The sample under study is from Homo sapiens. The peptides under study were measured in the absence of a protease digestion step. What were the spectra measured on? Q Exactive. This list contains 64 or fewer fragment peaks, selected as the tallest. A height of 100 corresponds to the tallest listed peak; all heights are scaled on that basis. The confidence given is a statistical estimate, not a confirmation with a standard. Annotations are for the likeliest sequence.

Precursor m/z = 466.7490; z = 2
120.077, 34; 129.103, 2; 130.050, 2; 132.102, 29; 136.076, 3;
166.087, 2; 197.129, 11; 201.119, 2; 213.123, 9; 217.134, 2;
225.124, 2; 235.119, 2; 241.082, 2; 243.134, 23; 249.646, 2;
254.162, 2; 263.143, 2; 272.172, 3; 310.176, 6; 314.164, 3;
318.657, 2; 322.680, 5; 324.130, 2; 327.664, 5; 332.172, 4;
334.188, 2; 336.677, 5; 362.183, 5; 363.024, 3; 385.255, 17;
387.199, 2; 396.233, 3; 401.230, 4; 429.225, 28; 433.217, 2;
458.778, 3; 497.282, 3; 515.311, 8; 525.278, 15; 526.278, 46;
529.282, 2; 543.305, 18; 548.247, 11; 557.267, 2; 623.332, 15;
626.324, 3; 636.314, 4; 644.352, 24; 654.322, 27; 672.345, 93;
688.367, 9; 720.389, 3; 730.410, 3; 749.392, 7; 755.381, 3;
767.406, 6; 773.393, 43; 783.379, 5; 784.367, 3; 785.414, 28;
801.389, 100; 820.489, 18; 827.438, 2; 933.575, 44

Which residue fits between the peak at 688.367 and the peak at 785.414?
The gap is 97.047, which matches proline (P), residue mass 97.053.

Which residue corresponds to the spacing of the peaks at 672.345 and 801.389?
The observed gap, 129.044, agrees with the residue mass of glutamate (E), 129.043.

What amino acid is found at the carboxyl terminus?
L/I = leucine or isoleucine.

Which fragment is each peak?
{"b7": 801.389, "b6": 672.345, "b5-NH3": 526.278, "a7": 773.393, "y1": 132.102, "y7": 785.414, "internal PRAAEE": 654.322, "a6": 644.352, "y2-H2O": 243.134, "b5": 543.305, "internal PRAAE": 525.278, "y6": 688.367, "a5": 515.311, "y7-H2O": 767.406, "b6^2": 336.677, "b7-H2O": 783.379, "b3": 401.230, "internal PRAA": 396.233, "b7-NH3": 784.367, "internal PR": 254.162, "a2": 217.134}

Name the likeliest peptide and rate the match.
FPRAAEEL (confident)

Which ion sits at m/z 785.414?
Assignment for m/z 785.414: y7, i.e. the last 7 residues (PRAAEEL), charge 1+.

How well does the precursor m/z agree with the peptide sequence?
The theoretical m/z is 466.7454, which gives an error of +7.6 ppm.